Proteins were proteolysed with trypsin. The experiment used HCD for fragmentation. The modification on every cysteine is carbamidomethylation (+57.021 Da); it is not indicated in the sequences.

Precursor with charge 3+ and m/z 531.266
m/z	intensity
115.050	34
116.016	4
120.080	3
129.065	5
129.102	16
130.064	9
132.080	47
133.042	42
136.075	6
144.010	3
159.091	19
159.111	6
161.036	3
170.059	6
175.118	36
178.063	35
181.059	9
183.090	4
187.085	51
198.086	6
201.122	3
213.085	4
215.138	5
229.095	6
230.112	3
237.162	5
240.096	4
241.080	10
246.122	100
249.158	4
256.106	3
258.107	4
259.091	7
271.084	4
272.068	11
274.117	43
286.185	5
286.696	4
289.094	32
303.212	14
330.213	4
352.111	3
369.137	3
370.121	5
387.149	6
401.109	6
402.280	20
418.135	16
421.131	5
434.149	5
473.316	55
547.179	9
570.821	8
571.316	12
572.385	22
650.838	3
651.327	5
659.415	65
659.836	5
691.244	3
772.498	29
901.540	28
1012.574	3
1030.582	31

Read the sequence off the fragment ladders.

Given a precursor m/z of 531.266 and a charge of 3+, the neutral mass equals 1590.776 Da.

y fragments, read from the C-terminus, starting with one water and one proton (19.018):
y1 175.118: +156.100 = R
y2 303.212: +128.094 = K
y3 402.280: +99.068 = V
y4 473.316: +71.036 = A
y5 572.385: +99.069 = V
y6 659.415: +87.030 = S
y7 772.498: +113.083 = L/I
y8 901.540: +129.042 = E
y9 1030.582: +129.042 = E
Remainder from the last y ion to MH+: 561.20 = a gap (residues unknown)

The b ions, taken from the N-terminus, build up from a proton (1.007):
b2 274.117: +273.110 = a mass that would fit C(+57.02) + L/I, or S + W
b3 434.149: +160.032 = C(+57.02)
b5 691.244: +257.095 = a mass that would fit C(+57.02) + P, or E + Q

Across the two ladders, b 434.149 to the complement of y 1030.582: 128.06 = Q

That gives [273.110]CQEELSVAVKR; these steps do not settle the rest. Mass does not tell L from I, so L stands for either.

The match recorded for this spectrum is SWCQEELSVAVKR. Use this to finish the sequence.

273.110 Da is SW, whose residues add up to 273.111.
Peptide mass: 1590.782 Da (calculated).

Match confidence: 99%
Annotated peaks: 133.04 imm(C(cam)), 159.09 imm(W), 175.12 y1, 201.12 int. LS, 230.11 int. QE-CO, 237.16 y4^2, 240.10 int. QE-H2O, 241.08 int. EE-H2O, 246.12 a2, 256.11 b2-H2O, 258.11 int. QE, 259.09 int. EE, 274.12 b2, 286.19 y2-NH3, 286.70 y5^2, 289.09 int. CQ, 303.21 y2, 330.21 y6^2, 369.14 int. QEE-H2O, 387.15 int. QEE, 402.28 y3, 418.14 int. CQE, 434.15 b3, 473.32 y4, 547.18 int. CQEE, 570.82 y10-H2O^2, 571.32 y10-NH3^2, 572.39 y5, 650.84 y11-H2O^2, 651.33 y11-NH3^2, 659.42 y6, 659.84 y11^2, 691.24 b5, 772.50 y7, 901.54 y8, 1012.57 y9-H2O, 1030.58 y9